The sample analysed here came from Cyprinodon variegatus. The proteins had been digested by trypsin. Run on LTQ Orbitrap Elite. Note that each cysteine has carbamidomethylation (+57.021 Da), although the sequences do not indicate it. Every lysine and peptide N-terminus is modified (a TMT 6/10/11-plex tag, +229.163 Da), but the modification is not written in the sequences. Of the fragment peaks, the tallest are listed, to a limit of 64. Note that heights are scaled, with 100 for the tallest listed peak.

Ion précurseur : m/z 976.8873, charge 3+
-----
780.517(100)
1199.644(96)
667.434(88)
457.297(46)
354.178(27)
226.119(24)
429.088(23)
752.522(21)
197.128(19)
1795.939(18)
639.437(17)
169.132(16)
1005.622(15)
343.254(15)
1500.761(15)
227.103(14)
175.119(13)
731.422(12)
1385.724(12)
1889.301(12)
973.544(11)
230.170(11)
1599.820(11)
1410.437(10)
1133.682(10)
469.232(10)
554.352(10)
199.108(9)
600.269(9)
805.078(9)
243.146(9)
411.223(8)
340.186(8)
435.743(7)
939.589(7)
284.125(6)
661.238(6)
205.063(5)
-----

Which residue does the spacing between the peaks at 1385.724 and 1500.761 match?
The separation is 115.037, consistent with aspartate (D) at residue mass 115.027.

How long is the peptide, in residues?
Its length is 25 residues.

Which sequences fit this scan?
#1 INPLLPQQPVVDSVPEIEMLAAAVR (confidence 99%)

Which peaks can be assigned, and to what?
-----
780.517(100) [b5]
1199.644(96) [y11]
667.434(88) [b4]
457.297(46) [b2]
354.178(27) [internal-PQQ]
226.119(24) [internal-PQ]
429.088(23) [n/a]
752.522(21) [a5]
197.128(19) [internal-PV]
1795.939(18) [y17]
639.437(17) [a4]
169.132(16) [internal-PV-CO]
1005.622(15) [b7]
343.254(15) [b1]
1500.761(15) [y14]
227.103(14) [internal-PE]
175.119(13) [y1]
731.422(12) [y7]
1385.724(12) [y13]
1889.301(12) [n/a]
973.544(11) [y9]
230.170(11) [cleaved tag]
1599.820(11) [y15]
1410.437(10) [n/a]
1133.682(10) [b8]
469.232(10) [n/a]
554.352(10) [b3]
199.108(9) [internal-PE-CO]
600.269(9) [internal-PEIEM]
805.078(9) [n/a]
243.146(9) [n/a]
411.223(8) [internal-PVVD]
340.186(8) [internal-PEI]
435.743(7) [n/a]
939.589(7) [n/a]
284.125(6) [n/a]
661.238(6) [n/a]
205.063(5) [n/a]
-----